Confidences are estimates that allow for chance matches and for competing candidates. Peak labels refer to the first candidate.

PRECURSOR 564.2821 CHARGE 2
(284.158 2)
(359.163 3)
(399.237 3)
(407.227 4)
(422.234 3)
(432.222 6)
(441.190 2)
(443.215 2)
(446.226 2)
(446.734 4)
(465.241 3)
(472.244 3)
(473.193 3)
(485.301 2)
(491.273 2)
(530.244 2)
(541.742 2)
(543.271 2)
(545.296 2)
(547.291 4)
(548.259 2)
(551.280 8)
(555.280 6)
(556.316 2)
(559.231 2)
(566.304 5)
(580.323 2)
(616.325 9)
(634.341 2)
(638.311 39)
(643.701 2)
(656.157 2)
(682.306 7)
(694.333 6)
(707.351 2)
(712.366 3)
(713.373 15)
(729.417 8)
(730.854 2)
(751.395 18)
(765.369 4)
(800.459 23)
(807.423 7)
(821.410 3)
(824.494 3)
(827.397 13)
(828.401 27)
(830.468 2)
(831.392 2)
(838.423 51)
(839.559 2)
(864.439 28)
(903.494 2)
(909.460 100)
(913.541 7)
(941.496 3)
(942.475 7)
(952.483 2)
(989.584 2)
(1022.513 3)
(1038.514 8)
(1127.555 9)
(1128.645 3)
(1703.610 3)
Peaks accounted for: 422.234 is y4, 551.280 is y5, 638.311 is y6, 751.395 is y7, 838.423 is y8, 909.460 is y9, 821.410 is y8-NH3, 446.226 is y9-H2O²⁺, 1038.514 is y10-H2O, 359.163 is b4-H2O, 555.280 is prec-H2O²⁺
Peptide call: AFASLSEGAFK
Reliability: confident
Mods: none
Formula: C52H78N12O16
Monoisotopic mass: 1126.5659 Da
Explained intensity: 47%
Bond coverage: 6 of 10
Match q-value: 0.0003
Residues the ladder does not order: A1-F2, G8-K11

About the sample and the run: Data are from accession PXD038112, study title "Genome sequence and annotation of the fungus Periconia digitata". organism=Periconia digitata. The sample: strain: Y3 (CNCM I-4278); material: mycelium. The proteins underwent trypsin digestion. MS instrument: timsTOF Pro.